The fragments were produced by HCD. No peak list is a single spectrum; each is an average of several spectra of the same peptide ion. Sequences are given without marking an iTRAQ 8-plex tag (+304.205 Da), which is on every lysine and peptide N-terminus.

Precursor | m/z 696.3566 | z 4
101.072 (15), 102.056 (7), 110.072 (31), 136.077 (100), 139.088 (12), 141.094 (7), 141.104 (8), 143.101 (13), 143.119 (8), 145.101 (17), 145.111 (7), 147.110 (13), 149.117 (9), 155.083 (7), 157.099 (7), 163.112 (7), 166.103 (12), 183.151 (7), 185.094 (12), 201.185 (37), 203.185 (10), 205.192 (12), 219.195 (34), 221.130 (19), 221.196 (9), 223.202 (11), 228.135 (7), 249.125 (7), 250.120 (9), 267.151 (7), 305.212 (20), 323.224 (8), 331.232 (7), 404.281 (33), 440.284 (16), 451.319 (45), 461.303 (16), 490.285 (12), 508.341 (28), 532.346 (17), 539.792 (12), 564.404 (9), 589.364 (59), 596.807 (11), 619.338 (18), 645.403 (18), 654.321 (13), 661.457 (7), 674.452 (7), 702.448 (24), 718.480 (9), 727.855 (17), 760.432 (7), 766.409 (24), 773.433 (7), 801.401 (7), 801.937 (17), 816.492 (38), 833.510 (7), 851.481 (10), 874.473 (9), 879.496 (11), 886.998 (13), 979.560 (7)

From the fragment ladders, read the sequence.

Precursor: m/z 696.3566; charge: 4+; neutral mass: 2781.397 Da.

We read the y series from the C-terminus, starting from water plus a proton (19.018):
y1 451.319: +432.301 = K(+304.21)
y2 508.341: +57.022 = G
y3 645.403: +137.062 = H
y4 760.432: +115.029 = D
y5 874.473: +114.041 = N
Delta mass, final y ion to intact peptide (MH+): 1907.93 = a gap, left open

b series, read from the N-terminus, starting from a proton (1.007):
b1 404.281: +403.274 = V with the terminal +304.21
b2 461.303: +57.022 = G
b3 532.346: +71.043 = A
b4 589.364: +57.018 = G
b5 702.448: +113.084 = L/I
b6 816.492: +114.044 = N
b7 979.560: +163.068 = Y

b 979.560 plus y 874.473 differs from the neutral mass plus two protons by 929.38 = a gap, left open

What the steps support is VGAGLNY[929.38 Da]NDHGK; they leave the rest open. I and L are not distinguished.

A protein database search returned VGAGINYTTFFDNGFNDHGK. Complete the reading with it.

929.38 = TTFFDNGF (calculated 929.392)
Its calculated mass is 2781.397 Da, and the precursor gives 2781.397.

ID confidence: very high
Fragment matches: 136.077: imm Y | 589.364: b4 | 451.319: y1 | 816.492: b6 | 404.281: b1 | 110.072: imm H | 508.341: y2 | 702.448: b5 | 305.212: intact tag | 221.130: int(TF-CO) | 645.403: y3 | 727.855: y10^2+ | 532.346: b3 | 461.303: b2 | 654.321: y9^2+ | 539.792: y7^2+ | 596.807: y8^2+ | 874.473: y5 | 674.452: a5 | 249.125: int(TF) | 760.432: y4 | 228.135: int(IN) | 979.560: b7